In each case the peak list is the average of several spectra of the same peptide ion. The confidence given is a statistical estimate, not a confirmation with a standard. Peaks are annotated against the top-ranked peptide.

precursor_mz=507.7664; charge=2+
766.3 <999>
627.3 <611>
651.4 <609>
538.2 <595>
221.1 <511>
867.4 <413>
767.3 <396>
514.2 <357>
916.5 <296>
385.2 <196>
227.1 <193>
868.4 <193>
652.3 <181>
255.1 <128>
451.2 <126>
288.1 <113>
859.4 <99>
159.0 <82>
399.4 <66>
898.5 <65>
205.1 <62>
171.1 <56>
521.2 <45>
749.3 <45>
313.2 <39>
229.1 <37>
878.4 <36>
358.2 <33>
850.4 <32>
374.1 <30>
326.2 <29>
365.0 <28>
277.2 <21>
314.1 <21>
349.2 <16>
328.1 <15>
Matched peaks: 221.1: a2; 288.1: y2; 326.2: y5(2+); 451.2: y3; 521.2: y4-NH3; 538.2: y4; 651.4: y5; 652.3: y5 M+1; 749.3: y6-NH3; 766.3: y6; 767.3: y6 M+1; 850.4: y7-NH3; 867.4: y7; 868.4: y7 M+1
Best hit: FTDISYLR [99%]
Elemental formula: C47H71N11O14 | Calculated mass: 1013.5182 Da | Share of listed intensity explained: 63% | Residues the ladder does not order: L7-R8

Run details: Species sampled: Zea mays. MS/MS fragmentation: HCD. MS2 resolution: low (0.5 m/z tolerance).